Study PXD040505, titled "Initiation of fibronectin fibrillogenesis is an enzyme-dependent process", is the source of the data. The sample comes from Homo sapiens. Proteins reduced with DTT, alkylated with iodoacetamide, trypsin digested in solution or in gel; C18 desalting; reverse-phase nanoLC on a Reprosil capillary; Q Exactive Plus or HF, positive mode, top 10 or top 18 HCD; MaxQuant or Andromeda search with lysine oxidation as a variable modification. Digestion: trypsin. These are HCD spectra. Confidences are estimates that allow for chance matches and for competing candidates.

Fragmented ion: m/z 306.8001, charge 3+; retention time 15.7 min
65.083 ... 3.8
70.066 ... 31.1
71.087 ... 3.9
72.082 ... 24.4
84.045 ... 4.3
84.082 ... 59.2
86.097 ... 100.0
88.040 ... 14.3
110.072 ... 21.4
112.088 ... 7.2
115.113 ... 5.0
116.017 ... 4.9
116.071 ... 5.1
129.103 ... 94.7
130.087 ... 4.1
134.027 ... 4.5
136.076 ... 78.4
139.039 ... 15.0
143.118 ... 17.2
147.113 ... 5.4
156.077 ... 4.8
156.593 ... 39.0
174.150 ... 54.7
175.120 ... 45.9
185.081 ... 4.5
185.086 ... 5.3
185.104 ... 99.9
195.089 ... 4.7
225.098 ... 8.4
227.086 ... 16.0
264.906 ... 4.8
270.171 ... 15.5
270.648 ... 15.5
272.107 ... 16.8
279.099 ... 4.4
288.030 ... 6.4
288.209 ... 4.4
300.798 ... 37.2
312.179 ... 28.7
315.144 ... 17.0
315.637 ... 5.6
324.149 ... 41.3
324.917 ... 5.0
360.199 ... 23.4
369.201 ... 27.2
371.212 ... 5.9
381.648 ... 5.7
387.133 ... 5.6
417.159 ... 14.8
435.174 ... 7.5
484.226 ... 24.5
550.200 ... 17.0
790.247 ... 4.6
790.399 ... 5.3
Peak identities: 84.082 imm(K-NH3); 88.040 imm(D); 110.072 imm(H); 112.088 imm(R-NH3); 116.017 a1; 136.076 imm(Y); 156.593 y2++; 175.120 y1; 185.104 y3++; 195.089 internal GH; 272.107 b2; 279.099 internal YD; 300.798 p-H2O+++; 312.179 y2; 315.144 y5-H2O++; 315.637 y5-NH3++; 324.149 y5++; 369.201 y3; 417.159 b3-H2O; 435.174 b3; 484.226 y4; 550.200 b4
Ranked matches:
1. C[Pyro-carbamidomethyl]KYDGHR - tentative
Precursor neutral mass: 917.378 Da